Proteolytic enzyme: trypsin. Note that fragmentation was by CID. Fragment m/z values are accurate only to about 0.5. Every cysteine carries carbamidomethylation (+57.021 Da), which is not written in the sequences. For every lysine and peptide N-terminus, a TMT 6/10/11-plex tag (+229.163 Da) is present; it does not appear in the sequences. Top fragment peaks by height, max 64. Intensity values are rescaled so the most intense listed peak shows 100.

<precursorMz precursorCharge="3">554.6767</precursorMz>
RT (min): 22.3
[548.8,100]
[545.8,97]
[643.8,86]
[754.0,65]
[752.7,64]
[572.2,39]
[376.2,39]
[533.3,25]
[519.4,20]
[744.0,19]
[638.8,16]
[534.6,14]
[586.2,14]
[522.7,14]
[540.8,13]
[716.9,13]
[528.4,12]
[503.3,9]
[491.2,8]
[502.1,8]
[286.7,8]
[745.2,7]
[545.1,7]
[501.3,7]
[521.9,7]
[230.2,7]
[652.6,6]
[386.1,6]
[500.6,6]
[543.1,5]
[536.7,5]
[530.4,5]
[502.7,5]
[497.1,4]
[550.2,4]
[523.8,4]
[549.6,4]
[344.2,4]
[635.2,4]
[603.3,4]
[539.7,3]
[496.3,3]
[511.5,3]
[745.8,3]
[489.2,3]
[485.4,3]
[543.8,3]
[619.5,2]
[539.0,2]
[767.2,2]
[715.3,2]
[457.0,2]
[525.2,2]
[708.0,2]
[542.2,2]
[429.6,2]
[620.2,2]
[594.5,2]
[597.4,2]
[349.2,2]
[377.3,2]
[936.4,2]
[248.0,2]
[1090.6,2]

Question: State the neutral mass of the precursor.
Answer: Mass (neutral) 1661.008 Da, computed as (m/z − 1.00728) × 3.

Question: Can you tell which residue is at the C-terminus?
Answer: K (lysine).

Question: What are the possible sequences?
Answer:
  RADIKEDK, probability 99%

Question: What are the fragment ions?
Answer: [(286.7, "b3 2+"), (376.2, "y1"), (377.3, "y1 M+1"), (386.1, "b1"), (489.2, "y4 2+"), (491.2, "y2"), (521.9, "b5 2+"), (545.8, "y5 2+"), (548.8, "p-H2O 3+"), (572.2, "b3"), (586.2, "b6 2+"), (620.2, "y3"), (638.8, "y7 2+"), (643.8, "b7 2+"), (1090.6, "y5")]